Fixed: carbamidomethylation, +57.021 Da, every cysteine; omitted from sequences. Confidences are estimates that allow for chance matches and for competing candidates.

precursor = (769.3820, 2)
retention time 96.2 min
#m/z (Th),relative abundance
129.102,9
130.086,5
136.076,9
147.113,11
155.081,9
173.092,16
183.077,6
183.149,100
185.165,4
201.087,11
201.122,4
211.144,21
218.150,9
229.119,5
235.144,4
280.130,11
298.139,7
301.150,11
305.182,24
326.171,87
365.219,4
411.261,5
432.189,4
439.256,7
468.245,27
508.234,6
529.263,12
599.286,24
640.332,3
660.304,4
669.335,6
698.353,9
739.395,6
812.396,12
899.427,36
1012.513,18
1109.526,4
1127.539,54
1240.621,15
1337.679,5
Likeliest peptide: EAPIDLSNVMYSAK [very strong]
Modified residues: none | Formula: C67H108N16O23S | Backbone bonds with an ion: 12 of 13 | Order taken from the database: E1-A2
Ion assignments: 147.113 y1+ +K | 218.150 y2+ +A | 305.182 y3+ +S | 468.245 y4+ +Y | 599.286 y5+ +M | 698.353 y6+ +V | 812.396 y7+ +N | 899.427 y8+ +S | 1012.513 y9+ +L | 1127.539 y10+ +D | 1240.621 y11+ +I | 1337.679 y12+ +P | 201.087 b2+ +EA | 298.139 b3+ +P | 129.102 y1-H2O+ | 130.086 y1-NH3+ | 201.122 y2-NH3+ | 1109.526 y10-H2O+ | 183.077 b2-H2O+ | 280.130 b3-H2O+ | 173.092 a2+ | 183.149 internal PI-CO | 211.144 internal PI | 229.119 internal ID | 301.150 internal SNV | 326.171 internal PID | 432.189 internal SNVM | 439.256 internal PIDL | 640.332 internal PIDLSN | 136.076 imm(Y)

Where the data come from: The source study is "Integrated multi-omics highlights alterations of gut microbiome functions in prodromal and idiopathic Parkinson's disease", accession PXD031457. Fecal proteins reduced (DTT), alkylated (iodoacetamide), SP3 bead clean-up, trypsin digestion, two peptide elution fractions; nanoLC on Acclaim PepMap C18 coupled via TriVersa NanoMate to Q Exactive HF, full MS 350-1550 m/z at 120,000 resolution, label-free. Sample details: organism: human gut metagenome; material: feces; clinical group: idiopathic REM sleep behaviour disorder. Proteins were cut into peptides with trypsin. Run on Q Exactive HF.